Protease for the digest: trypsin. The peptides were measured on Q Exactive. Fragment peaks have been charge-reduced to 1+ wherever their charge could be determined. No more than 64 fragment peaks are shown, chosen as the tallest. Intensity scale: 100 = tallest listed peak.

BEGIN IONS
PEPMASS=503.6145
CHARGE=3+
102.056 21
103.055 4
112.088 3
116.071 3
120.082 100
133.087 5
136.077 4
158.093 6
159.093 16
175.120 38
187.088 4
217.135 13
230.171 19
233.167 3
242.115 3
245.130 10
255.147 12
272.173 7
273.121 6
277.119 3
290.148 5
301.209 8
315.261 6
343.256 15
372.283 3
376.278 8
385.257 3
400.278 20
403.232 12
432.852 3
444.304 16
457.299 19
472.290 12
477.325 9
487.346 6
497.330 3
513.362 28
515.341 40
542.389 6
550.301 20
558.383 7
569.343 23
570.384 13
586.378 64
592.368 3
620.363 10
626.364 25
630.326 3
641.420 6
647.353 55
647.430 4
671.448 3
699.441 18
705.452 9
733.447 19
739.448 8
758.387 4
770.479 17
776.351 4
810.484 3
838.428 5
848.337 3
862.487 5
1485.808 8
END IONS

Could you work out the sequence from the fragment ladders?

At charge 3+, a precursor m/z of 503.6145 gives a neutral mass of 1507.822 Da.

Series: y; read from: C-terminus; start: water plus a proton (19.018):
y1 175.120: +156.102 = R
y2 290.148: +115.028 = D
y3 403.232: +113.084 = L/I
y4 550.301: +147.069 = F
y5 647.353: +97.052 = P
What is left from the last y ion to MH+: 861.48 = an unread stretch

b series, reading in from the N-terminus, initial value a proton (1.007):
b1 343.256: +342.249 = L/I with the terminal +229.16
b2 444.304: +101.048 = T
b3 515.341: +71.037 = A
b4 586.378: +71.037 = A
b5 733.447: +147.069 = F
b6 862.487: +129.040 = E

The peptide (tmt)-LTAAFEPFLDR is the match, with a theoretical mass of 1507.824 Da. The ladders do not distinguish L from I.

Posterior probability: 99%
Marked peaks:
y1	175.120
y2	290.148
y3	403.232
y4	550.301
y5	647.353
b1	343.256
b2	444.304
b3	515.341
b4	586.378
b5	733.447
b6	862.487
y1-NH3	158.093
y2-NH3	273.121
y5-NH3	630.326
y6-H2O	758.387
b3-H2O	497.330
a1	315.261
a3	487.346
a4	558.383
a5	705.452
PF-CO internal	217.135
PF internal	245.130
FE internal	277.119
imm(E)	102.056
imm(R-NH3)	112.088
imm(F)	120.082
tag ion	230.171